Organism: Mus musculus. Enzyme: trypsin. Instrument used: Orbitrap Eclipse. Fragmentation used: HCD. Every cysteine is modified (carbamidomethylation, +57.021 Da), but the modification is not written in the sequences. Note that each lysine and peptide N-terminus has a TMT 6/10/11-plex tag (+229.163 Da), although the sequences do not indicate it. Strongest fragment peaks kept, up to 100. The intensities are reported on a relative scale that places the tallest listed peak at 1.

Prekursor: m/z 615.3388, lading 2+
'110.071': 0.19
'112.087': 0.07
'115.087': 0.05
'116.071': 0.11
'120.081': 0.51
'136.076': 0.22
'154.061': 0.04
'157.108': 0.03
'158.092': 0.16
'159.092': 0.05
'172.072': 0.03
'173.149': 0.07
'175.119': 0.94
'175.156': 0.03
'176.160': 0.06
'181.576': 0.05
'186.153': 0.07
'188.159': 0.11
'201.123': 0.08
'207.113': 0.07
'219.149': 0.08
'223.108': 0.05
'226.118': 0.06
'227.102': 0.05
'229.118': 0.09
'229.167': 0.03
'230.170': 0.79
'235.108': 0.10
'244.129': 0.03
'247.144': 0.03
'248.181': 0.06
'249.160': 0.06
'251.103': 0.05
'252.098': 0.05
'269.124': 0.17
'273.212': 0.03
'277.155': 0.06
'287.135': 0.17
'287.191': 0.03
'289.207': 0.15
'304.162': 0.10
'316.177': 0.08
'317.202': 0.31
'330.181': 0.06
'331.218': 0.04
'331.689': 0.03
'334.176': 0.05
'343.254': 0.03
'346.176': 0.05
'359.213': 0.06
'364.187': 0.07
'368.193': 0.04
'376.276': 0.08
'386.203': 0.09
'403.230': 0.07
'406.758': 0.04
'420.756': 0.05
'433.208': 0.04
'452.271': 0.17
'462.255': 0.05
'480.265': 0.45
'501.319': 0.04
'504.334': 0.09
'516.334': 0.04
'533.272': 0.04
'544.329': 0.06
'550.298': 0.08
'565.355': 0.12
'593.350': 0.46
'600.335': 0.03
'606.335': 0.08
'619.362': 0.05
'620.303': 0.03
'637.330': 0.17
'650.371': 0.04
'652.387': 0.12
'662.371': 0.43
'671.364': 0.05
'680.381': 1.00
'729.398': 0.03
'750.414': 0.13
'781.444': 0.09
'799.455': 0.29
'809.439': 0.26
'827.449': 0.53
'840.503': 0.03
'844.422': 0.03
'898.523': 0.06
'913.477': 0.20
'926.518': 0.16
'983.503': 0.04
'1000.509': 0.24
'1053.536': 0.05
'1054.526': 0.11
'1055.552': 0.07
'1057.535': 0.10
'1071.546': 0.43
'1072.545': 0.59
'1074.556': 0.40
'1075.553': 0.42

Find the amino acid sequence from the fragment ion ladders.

With a charge of 2+, the precursor at m/z 615.3388 amounts to 1228.663 Da as a neutral molecule.

From the C-terminus, the y series, with water plus one proton (19.018) as its origin:
y1 175.119: +156.101 = R
y2 304.162: +129.043 = E
y3 403.230: +99.068 = V
y4 550.298: +147.068 = F
y5 637.330: +87.032 = S
y6 750.414: +113.084 = L/I
y7 913.477: +163.063 = Y
Delta (MH+ - last y): 316.19 = S with the terminal +229.16

b ions: N-terminus first, starting mass one proton (1.007):
b1 317.202: +316.195 = S with the terminal +229.16
b2 480.265: +163.063 = Y
b3 593.350: +113.085 = L/I
b4 680.381: +87.031 = S
b5 827.449: +147.068 = F
b6 926.518: +99.069 = V
b7 1055.552: +129.034 = E
Delta (MH+ - H2O - last b): 156.11 = R

The matching peptide is SYLSFVER; 1228.665 Da is its calculated mass. These steps cannot tell L from I.

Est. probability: 99%
Labelled peaks: 112.087 (imm R-NH3), 120.081 (imm F), 136.076 (imm Y), 157.108 (y1-H2O), 158.092 (y1-NH3), 175.119 (y1), 201.123 (internal LS), 207.113 (internal SF-CO), 219.149 (internal FV-CO), 229.118 (internal VE), 230.170 (tag ion), 235.108 (internal SF), 247.144 (internal FV), 249.160 (internal YL-CO), 277.155 (internal YL), 287.135 (y2-NH3), 289.207 (a1), 304.162 (y2), 317.202 (b1), 334.176 (internal SFV), 346.176 (internal YLS-H2O), 364.187 (internal YLS), 386.203 (y3-NH3), 403.230 (y3), 452.271 (a2), 462.255 (b2-H2O), 480.265 (b2), 533.272 (y4-NH3), 550.298 (y4), 565.355 (a3), 593.350 (b3), 606.335 (prec-H2O++), 620.303 (y5-NH3), 637.330 (y5), 652.387 (a4), 662.371 (b4-H2O), 680.381 (b4), 750.414 (y6), 799.455 (a5), 809.439 (b5-H2O), 827.449 (b5), 898.523 (a6), 913.477 (y7), 926.518 (b6), 1055.552 (b7)